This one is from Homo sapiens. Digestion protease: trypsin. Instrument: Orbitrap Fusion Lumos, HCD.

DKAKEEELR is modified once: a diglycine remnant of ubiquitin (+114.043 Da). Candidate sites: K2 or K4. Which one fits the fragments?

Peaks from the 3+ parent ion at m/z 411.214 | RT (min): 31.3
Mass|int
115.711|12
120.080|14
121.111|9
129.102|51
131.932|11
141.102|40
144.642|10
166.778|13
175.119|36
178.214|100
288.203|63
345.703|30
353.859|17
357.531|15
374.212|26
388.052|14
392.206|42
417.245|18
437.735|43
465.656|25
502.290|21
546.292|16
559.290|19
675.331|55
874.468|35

The modification resides on K2; written in full, DK(gg)AKEEELR. Ion(s) y7(2+) at 437.735 and y7 at 874.468: match for K2, no match for K4.

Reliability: very high
Interpreted peaks: 175.119 is y1 | 288.203 is y2 | 417.245 is y3 | 437.735 is y7(2+) | 546.292 is y4 | 675.331 is y5 | 874.468 is y7